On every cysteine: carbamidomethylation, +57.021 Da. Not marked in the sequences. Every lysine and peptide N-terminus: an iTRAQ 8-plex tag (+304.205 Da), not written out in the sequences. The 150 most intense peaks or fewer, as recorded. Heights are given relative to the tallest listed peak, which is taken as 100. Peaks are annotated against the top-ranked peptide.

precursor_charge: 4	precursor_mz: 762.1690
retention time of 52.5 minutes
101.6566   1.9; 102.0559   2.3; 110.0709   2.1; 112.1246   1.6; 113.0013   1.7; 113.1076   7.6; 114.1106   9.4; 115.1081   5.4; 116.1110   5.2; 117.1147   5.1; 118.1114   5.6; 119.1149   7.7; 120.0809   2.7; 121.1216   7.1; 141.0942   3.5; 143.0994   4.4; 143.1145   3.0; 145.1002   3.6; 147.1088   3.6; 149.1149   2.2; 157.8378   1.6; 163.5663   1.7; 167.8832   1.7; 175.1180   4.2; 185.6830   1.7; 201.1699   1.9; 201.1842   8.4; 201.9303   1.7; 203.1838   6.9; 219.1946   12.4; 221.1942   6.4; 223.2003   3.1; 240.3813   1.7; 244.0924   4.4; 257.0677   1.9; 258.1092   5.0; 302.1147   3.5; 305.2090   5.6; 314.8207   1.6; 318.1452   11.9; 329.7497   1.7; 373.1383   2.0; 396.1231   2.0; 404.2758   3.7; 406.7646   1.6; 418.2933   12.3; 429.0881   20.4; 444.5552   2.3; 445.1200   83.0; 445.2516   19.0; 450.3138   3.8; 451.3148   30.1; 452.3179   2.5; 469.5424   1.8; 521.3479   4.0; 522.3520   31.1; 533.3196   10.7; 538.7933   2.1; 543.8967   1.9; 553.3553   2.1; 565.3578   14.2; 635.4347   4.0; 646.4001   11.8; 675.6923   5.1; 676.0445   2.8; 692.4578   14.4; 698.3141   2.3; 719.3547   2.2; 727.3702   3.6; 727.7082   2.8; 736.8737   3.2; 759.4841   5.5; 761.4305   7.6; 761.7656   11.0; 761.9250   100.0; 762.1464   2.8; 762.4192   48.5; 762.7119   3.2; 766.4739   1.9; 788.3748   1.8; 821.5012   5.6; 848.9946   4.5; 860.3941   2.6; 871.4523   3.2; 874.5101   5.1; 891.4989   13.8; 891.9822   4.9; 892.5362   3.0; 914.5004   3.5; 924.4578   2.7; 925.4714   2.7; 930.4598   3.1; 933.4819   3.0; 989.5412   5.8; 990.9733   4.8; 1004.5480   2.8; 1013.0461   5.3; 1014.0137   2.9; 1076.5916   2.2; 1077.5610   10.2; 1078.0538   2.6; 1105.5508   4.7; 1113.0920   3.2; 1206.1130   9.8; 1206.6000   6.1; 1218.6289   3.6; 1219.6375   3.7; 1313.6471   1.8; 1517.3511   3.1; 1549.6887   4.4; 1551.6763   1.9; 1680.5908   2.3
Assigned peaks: 451.3148 y1, 522.3520 y2, 635.4347 y3, 692.4578 y4, 821.5012 y5, 892.5362 y6, 848.9946 y10²⁺, 418.2933 b1, 533.3196 b2, 646.4001 b3, 759.4841 b4, 874.5101 b5, 989.5412 b6, 1076.5916 b7, 891.4989 b10²⁺, 1013.0461 b12²⁺, 1077.5610 b13²⁺, 1113.0920 b14²⁺, 1206.1130 b16²⁺, 1004.5480 y7-NH3, 258.1092 int. AEG, 373.1383 int. NEE, 102.0559 imm(E), 305.2090 cleaved tag, 113.1076 reporter, 114.1106 reporter, 115.1081 reporter, 116.1110 reporter, 117.1147 reporter, 118.1114 reporter, 119.1149 reporter, 121.1216 reporter, 452.3179 y1 M+1, 1078.0538 b13²⁺ M+1, 1206.6000 b16²⁺ M+1
Sequence: IDLLDDSCIKNEEAEGLAK
Confidence: firm
Molecular formula: C110[13C]21H221N32[15N]3O44S
Monoisotopic mass: 3044.6468 Da
Bond coverage: 16 of 18
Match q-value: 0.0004
Protein: Ras-related protein Rab-23 (Rab23, D3ZRM5)
Protein positions: 123-141

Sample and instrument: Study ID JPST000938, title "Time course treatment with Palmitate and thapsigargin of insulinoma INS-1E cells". organism=Rattus rattus. Sample details: material: INS-1E insulinoma cells; strain: INS-1E. The digest was prepared with trypsin. Fragmentation by HCD; spectra measured on LTQ Orbitrap Velos.